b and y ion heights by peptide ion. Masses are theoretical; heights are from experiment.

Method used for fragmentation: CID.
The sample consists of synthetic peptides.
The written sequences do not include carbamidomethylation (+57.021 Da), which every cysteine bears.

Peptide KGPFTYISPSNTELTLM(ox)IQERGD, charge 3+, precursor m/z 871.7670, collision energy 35
<p m="266.150" h="2"/> (b5 2+)
<p m="283.176" h="2"/> (b3)
<p m="347.167" h="15"/> (y3)
<p m="359.180" h="11"/> (y6 2+)
<p m="404.224" h="1"/> (b7 2+)
<p m="430.245" h="3"/> (b4)
<p m="432.698" h="2"/> (y7 2+)
<p m="476.210" h="32"/> (y4)
<p m="489.240" h="3"/> (y8 2+)
<p m="496.266" h="3"/> (b9 2+)
<p m="531.293" h="7"/> (b5)
<p m="539.763" h="4"/> (y9 2+)
<p m="539.782" h="4"/> (b10 2+)
<p m="596.306" h="8"/> (y10 2+)
<p m="596.803" h="8"/> (b11 2+)
<p m="604.269" h="31"/> (y5)
<p m="647.327" h="12"/> (b12 2+)
<p m="694.356" h="12"/> (b6)
<p m="711.849" h="25"/> (b13 2+)
<p m="717.353" h="40"/> (y6)
<p m="768.372" h="41"/> (y13 2+)
<p m="768.391" h="41"/> (b14 2+)
<p m="807.440" h="44"/> (b7)
<p m="818.914" h="27"/> (b15 2+)
<p m="864.388" h="15"/> (y7)
<p m="875.457" h="8"/> (b16 2+)
<p m="894.472" h="23"/> (b8)
<p m="948.974" h="63"/> (b17 2+)
<p m="960.473" h="3"/> (y17 2+)
<p m="977.472" h="19"/> (y8)
<p m="991.525" h="7"/> (b9)
<p m="1005.516" h="81"/> (b18 2+)
<p m="1042.004" h="6"/> (y18 2+)
<p m="1069.546" h="100"/> (b19 2+)
<p m="1078.520" h="22"/> (y9)
<p m="1078.557" h="22"/> (b10)
<p m="1092.528" h="3"/> (y19 2+)
<p m="1134.067" h="77"/> (b20 2+)
<p m="1166.062" h="3"/> (y20 2+)
<p m="1191.604" h="13"/> (y10)
<p m="1192.600" h="11"/> (b11)
<p m="1214.589" h="3"/> (y21 2+)
<p m="1240.628" h="4"/> (b22 2+)
<p m="1293.647" h="2"/> (b12)
<p m="1320.646" h="3"/> (y11)
<p m="1421.694" h="1"/> (y12)
<p m="1422.690" h="7"/> (b13)
<p m="1535.737" h="4"/> (y13)
<p m="1535.774" h="4"/> (b14)
<p m="1636.822" h="2"/> (b15)
<p m="1749.906" h="1"/> (b16)
<p m="1896.941" h="1"/> (b17)

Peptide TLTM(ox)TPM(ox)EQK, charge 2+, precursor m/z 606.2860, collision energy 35
<p m="215.139" h="6"/> (b2)
<p m="275.171" h="3"/> (y2)
<p m="316.187" h="4"/> (b3)
<p m="375.179" h="1"/> (y6 2+)
<p m="404.214" h="2"/> (y3)
<p m="448.696" h="1"/> (y7 2+)
<p m="463.222" h="5"/> (b4)
<p m="499.220" h="100"/> (y8 2+)
<p m="551.249" h="1"/> (y4)
<p m="555.762" h="4"/> (y9 2+)
<p m="564.270" h="9"/> (b5)
<p m="648.302" h="25"/> (y5)
<p m="661.323" h="1"/> (b6)
<p m="749.350" h="24"/> (y6)
<p m="808.358" h="2"/> (b7)
<p m="896.385" h="13"/> (y7)
<p m="937.401" h="4"/> (b8)
<p m="997.433" h="30"/> (y8)
<p m="1065.459" h="4"/> (b9)
<p m="1110.517" h="1"/> (y9)

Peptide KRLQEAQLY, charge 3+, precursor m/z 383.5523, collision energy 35
<p m="143.105" h="1"/> (b2 2+)
<p m="182.081" h="83"/> (y1)
<p m="199.647" h="1"/> (b3 2+)
<p m="263.677" h="1"/> (b4 2+)
<p m="285.203" h="2"/> (b2)
<p m="295.165" h="11"/> (y2)
<p m="328.198" h="1"/> (b5 2+)
<p m="398.287" h="1"/> (b3)
<p m="423.224" h="1"/> (y3)
<p m="484.288" h="100"/> (b8 2+)
<p m="494.261" h="1"/> (y4)
<p m="510.777" h="1"/> (y8 2+)
<p m="526.346" h="1"/> (b4)
<p m="623.304" h="1"/> (y5)
<p m="655.389" h="1"/> (b5)
<p m="726.426" h="1"/> (b6)
<p m="751.362" h="1"/> (y6)
<p m="854.484" h="1"/> (b7)
<p m="864.446" h="1"/> (y7)

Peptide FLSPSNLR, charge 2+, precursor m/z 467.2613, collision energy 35
<p m="175.119" h="1"/> (y1)
<p m="245.143" h="1"/> (y4 2+)
<p m="261.160" h="36"/> (b2)
<p m="288.203" h="1"/> (y2)
<p m="293.669" h="2"/> (y5 2+)
<p m="337.185" h="19"/> (y6 2+)
<p m="348.192" h="23"/> (b3)
<p m="393.727" h="1"/> (y7 2+)
<p m="402.246" h="1"/> (y3)
<p m="445.245" h="1"/> (b4)
<p m="489.278" h="2"/> (y4)
<p m="532.277" h="1"/> (b5)
<p m="586.331" h="38"/> (y5)
<p m="646.320" h="1"/> (b6)
<p m="673.363" h="100"/> (y6)
<p m="759.404" h="1"/> (b7)
<p m="786.447" h="2"/> (y7)

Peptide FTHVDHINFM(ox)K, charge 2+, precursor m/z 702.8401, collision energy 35
<p m="249.123" h="2"/> (b2)
<p m="294.148" h="6"/> (y2)
<p m="369.172" h="1"/> (b6 2+)
<p m="386.182" h="19"/> (b3)
<p m="403.205" h="1"/> (y6 2+)
<p m="441.217" h="10"/> (y3)
<p m="482.735" h="4"/> (b8 2+)
<p m="485.251" h="15"/> (b4)
<p m="510.253" h="3"/> (y8 2+)
<p m="555.260" h="24"/> (y4)
<p m="556.270" h="16"/> (b9 2+)
<p m="578.782" h="100"/> (y9 2+)
<p m="600.278" h="30"/> (b5)
<p m="629.787" h="28"/> (b10 2+)
<p m="668.344" h="15"/> (y5)
<p m="737.337" h="13"/> (b6)
<p m="805.403" h="36"/> (y6)
<p m="850.421" h="25"/> (b7)
<p m="920.429" h="50"/> (y7)
<p m="964.464" h="16"/> (b8)
<p m="1019.498" h="34"/> (y8)
<p m="1111.532" h="15"/> (b9)
<p m="1156.557" h="5"/> (y9)
<p m="1257.604" h="2"/> (y10)
<p m="1258.567" h="10"/> (b10)

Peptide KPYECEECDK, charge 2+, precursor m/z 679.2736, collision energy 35
<p m="226.155" h="11"/> (b2)
<p m="262.140" h="5"/> (y2)
<p m="389.218" h="4"/> (b3)
<p m="404.171" h="3"/> (b6 2+)
<p m="422.170" h="17"/> (y3)
<p m="485.168" h="1"/> (y7 2+)
<p m="518.261" h="9"/> (b4)
<p m="548.707" h="1"/> (b8 2+)
<p m="551.213" h="18"/> (y4)
<p m="566.700" h="7"/> (y8 2+)
<p m="606.221" h="7"/> (b9 2+)
<p m="615.226" h="100"/> (y9 2+)
<p m="807.334" h="13"/> (b6)
<p m="840.286" h="27"/> (y6)
<p m="936.377" h="22"/> (b7)
<p m="969.329" h="46"/> (y7)
<p m="1096.407" h="11"/> (b8)
<p m="1132.392" h="56"/> (y8)
<p m="1211.434" h="40"/> (b9)
<p m="1229.445" h="80"/> (y9)

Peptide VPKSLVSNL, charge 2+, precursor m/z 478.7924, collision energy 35
<p m="197.128" h="5"/> (b2)
<p m="246.145" h="8"/> (y2)
<p m="263.173" h="1"/> (b5 2+)
<p m="312.708" h="1"/> (b6 2+)
<p m="325.223" h="6"/> (b3)
<p m="333.177" h="19"/> (y3)
<p m="356.224" h="1"/> (b7 2+)
<p m="380.732" h="1"/> (y7 2+)
<p m="412.255" h="3"/> (b4)
<p m="413.245" h="10"/> (b8 2+)
<p m="429.258" h="100"/> (y8 2+)
<p m="432.245" h="8"/> (y4)
<p m="525.340" h="14"/> (b5)
<p m="545.329" h="1"/> (y5)
<p m="624.408" h="46"/> (b6)
<p m="632.361" h="6"/> (y6)
<p m="711.440" h="16"/> (b7)
<p m="760.456" h="17"/> (y7)
<p m="825.483" h="10"/> (b8)
<p m="857.509" h="18"/> (y8)

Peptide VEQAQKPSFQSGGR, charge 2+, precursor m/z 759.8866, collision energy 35
<p m="229.118" h="1"/> (b2)
<p m="289.162" h="1"/> (y3)
<p m="357.177" h="7"/> (b3)
<p m="376.194" h="3"/> (y4)
<p m="391.214" h="1"/> (b7 2+)
<p m="418.206" h="1"/> (y8 2+)
<p m="428.214" h="7"/> (b4)
<p m="482.254" h="1"/> (y9 2+)
<p m="504.252" h="2"/> (y5)
<p m="508.264" h="1"/> (b9 2+)
<p m="546.283" h="1"/> (y10 2+)
<p m="556.273" h="8"/> (b5)
<p m="644.320" h="1"/> (b12 2+)
<p m="645.831" h="8"/> (y12 2+)
<p m="651.321" h="3"/> (y6)
<p m="684.367" h="3"/> (b6)
<p m="738.353" h="8"/> (y7)
<p m="781.420" h="1"/> (b7)
<p m="835.406" h="100"/> (y8)
<p m="868.452" h="1"/> (b8)
<p m="963.501" h="19"/> (y9)
<p m="1015.521" h="1"/> (b9)
<p m="1091.559" h="8"/> (y10)
<p m="1143.579" h="1"/> (b10)
<p m="1162.596" h="5"/> (y11)
<p m="1230.611" h="1"/> (b11)
<p m="1287.633" h="1"/> (b12)
<p m="1290.655" h="1"/> (y12)
<p m="1344.654" h="1"/> (b13)

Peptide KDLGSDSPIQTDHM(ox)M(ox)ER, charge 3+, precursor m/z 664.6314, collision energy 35
<p m="207.621" h="1"/> (b4 2+)
<p m="226.102" h="4"/> (y3 2+)
<p m="244.129" h="5"/> (b2)
<p m="251.137" h="1"/> (b5 2+)
<p m="299.620" h="1"/> (y4 2+)
<p m="304.162" h="5"/> (y2)
<p m="352.167" h="1"/> (b7 2+)
<p m="357.213" h="5"/> (b3)
<p m="368.149" h="12"/> (y5 2+)
<p m="400.693" h="4"/> (b8 2+)
<p m="414.235" h="2"/> (b4)
<p m="425.663" h="2"/> (y6 2+)
<p m="451.197" h="4"/> (y3)
<p m="457.235" h="3"/> (b9 2+)
<p m="476.187" h="5"/> (y7 2+)
<p m="501.267" h="4"/> (b5)
<p m="521.264" h="2"/> (b10 2+)
<p m="540.216" h="3"/> (y8 2+)
<p m="571.788" h="3"/> (b11 2+)
<p m="596.758" h="2"/> (y9 2+)
<p m="598.232" h="11"/> (y4)
<p m="616.294" h="36"/> (b6)
<p m="629.302" h="16"/> (b12 2+)
<p m="645.284" h="18"/> (y10 2+)
<p m="688.800" h="41"/> (y11 2+)
<p m="697.831" h="3"/> (b13 2+)
<p m="703.326" h="11"/> (b7)
<p m="735.291" h="11"/> (y5)
<p m="746.314" h="11"/> (y12 2+)
<p m="771.349" h="5"/> (b14 2+)
<p m="789.830" h="12"/> (y13 2+)
<p m="800.378" h="2"/> (b8)
<p m="818.341" h="41"/> (y14 2+)
<p m="844.866" h="2"/> (b15 2+)
<p m="850.318" h="9"/> (y6)
<p m="874.883" h="53"/> (y15 2+)
<p m="909.388" h="9"/> (b16 2+)
<p m="913.463" h="15"/> (b9)
<p m="932.396" h="100"/> (y16 2+)
<p m="951.366" h="14"/> (y7)
<p m="1041.521" h="4"/> (b10)
<p m="1079.424" h="7"/> (y8)
<p m="1142.569" h="1"/> (b11)
<p m="1192.509" h="1"/> (y9)
<p m="1257.596" h="7"/> (b12)
<p m="1289.561" h="2"/> (y10)
<p m="1376.593" h="1"/> (y11)
<p m="1394.655" h="1"/> (b13)
<p m="1491.620" h="1"/> (y12)
<p m="1578.652" h="1"/> (y13)